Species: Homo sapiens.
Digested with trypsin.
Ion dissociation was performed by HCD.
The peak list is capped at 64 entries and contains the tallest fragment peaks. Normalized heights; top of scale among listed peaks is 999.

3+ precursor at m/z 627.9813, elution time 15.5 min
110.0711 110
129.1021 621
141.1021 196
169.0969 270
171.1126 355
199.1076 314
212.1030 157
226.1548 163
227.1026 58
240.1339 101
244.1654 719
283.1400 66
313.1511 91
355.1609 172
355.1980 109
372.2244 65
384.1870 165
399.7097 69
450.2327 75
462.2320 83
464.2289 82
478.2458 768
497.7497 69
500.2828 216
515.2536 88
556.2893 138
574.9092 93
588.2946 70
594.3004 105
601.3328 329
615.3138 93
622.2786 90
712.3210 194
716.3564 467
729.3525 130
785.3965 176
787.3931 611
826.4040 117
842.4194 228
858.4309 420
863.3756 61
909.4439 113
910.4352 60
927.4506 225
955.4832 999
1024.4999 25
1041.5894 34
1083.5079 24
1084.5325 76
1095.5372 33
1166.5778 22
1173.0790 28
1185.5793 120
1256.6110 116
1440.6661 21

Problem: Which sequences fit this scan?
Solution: TPNAGGKATEPAADTGAQPK
Certainty: very high, 99%

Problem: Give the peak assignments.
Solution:
129.1021  y1-H2O+
141.1021  internal PA-CO
169.0969  internal PA
171.1126  a2+
199.1076  b2+
212.1030  internal PN
226.1548  y2-H2O+
227.1026  internal EP
240.1339  internal PAA
244.1654  y2+
283.1400  internal PNA
313.1511  b3+
355.1609  internal PAAD
355.1980  y3-NH3+
372.2244  y3+
384.1870  b4+
399.7097  b9++
464.2289  b10++
478.2458  y10++
500.2828  y5+
594.3004  y19+++
601.3328  y6+
716.3564  y7+
785.3965  y17++
787.3931  y8+
842.4194  y18++
858.4309  y9+
909.4439  b10-H2O+
927.4506  b10+
955.4832  y10+
1024.4999  b11+
1084.5325  y11+
1095.5372  b12+
1166.5778  b13+
1185.5793  y12+
1256.6110  y13+